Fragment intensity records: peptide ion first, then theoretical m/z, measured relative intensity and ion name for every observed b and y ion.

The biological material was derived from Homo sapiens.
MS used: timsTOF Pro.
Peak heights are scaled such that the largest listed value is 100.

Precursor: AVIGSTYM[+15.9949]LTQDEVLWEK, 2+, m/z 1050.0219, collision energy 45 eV
#1 [276.155,71] y2
#2 [341.218,100] b4
#3 [462.235,65] y3
#4 [575.319,42] y4
#5 [674.387,65] y5
#6 [839.397,67] b8
#7 [918.457,63] y7
#8 [1147.563,36] y9
#9 [1260.647,60] y10
#10 [1296.614,41] b12
#11 [1570.746,33] y12

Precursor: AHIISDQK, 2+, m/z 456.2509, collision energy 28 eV
#1 [209.103,73] b2
#2 [322.187,43] b3
#3 [435.271,43] b4
#4 [477.230,50] y4
#5 [522.303,63] b5
#6 [590.314,66] y5
#7 [637.330,33] b6
#8 [703.398,100] y6

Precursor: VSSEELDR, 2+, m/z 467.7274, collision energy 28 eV
#1 [403.230,21] y3
#2 [532.273,100] y4
#3 [661.315,55] y5
#4 [748.347,18] y6
#5 [835.379,6] y7

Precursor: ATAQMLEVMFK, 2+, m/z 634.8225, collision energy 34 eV
#1 [294.181,100] y2
#2 [372.188,52] b4
#3 [425.222,62] y3
#4 [503.228,33] b5
#5 [524.290,69] y4
#6 [653.333,91] y5
#7 [766.417,19] y6
#8 [897.457,100] y7
#9 [1025.516,56] y8
#10 [1096.553,60] y9

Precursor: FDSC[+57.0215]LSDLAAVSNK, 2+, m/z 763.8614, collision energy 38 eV
#1 [261.156,42] y2
#2 [263.103,57] b2
#3 [348.188,46] y3
#4 [350.135,42] b3
#5 [447.256,42] y4
#6 [510.165,41] b4
#7 [518.293,19] y5
#8 [589.330,45] y6
#9 [623.249,28] b5
#10 [702.414,40] y7
#11 [817.441,49] y8
#12 [904.473,100] y9
#13 [938.392,27] b8
#14 [1009.430,14] b9
#15 [1017.557,41] y10
#16 [1080.467,17] b10
#17 [1177.588,47] y11
#18 [1179.535,26] b11
#19 [1264.620,18] y12